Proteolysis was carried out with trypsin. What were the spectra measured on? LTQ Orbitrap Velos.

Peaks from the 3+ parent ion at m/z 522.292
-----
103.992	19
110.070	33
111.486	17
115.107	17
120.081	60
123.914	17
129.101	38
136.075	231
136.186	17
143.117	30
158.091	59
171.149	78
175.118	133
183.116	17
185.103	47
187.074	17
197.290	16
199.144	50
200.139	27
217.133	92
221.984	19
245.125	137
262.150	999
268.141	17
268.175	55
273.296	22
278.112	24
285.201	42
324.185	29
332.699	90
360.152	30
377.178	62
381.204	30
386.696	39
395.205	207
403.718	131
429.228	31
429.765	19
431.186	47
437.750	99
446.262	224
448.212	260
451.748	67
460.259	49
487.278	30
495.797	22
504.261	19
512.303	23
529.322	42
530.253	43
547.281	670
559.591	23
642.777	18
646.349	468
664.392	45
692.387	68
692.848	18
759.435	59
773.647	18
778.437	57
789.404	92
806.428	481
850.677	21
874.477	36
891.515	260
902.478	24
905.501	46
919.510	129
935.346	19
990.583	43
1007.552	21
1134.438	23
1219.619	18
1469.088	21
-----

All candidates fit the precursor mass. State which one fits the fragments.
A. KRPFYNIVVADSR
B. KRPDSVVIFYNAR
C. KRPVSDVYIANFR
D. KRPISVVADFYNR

KRPFYNIVVADSR, option A. Totals of matched b and y ions: 14 for A, 2 for B, 2 for C and 2 for D.

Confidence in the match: 0.99
Fragment annotation:
m/z 120.081: imm(F)
m/z 136.075: imm(Y)
m/z 158.091: y1-NH3
m/z 171.149: internal VV-CO
m/z 175.118: y1
m/z 183.116: b3-NH3 2+
m/z 199.144: internal VV
m/z 245.125: y2-NH3
m/z 262.150: y2
m/z 268.175: b2-NH3
m/z 278.112: internal YN
m/z 285.201: b2
m/z 360.152: y3-NH3
m/z 377.178: y3
m/z 395.205: b6-NH3 2+
m/z 403.718: b6 2+
m/z 431.186: y4-NH3
m/z 448.212: y4
m/z 451.748: b7-NH3 2+
m/z 460.259: b7 2+
m/z 529.322: b4
m/z 530.253: y5-NH3
m/z 547.281: y5
m/z 646.349: y6
m/z 664.392: a5
m/z 692.387: b5
m/z 759.435: y7
m/z 778.437: a6
m/z 789.404: b6-NH3
m/z 806.428: b6
m/z 891.515: a7
m/z 902.478: b7-NH3
m/z 919.510: b7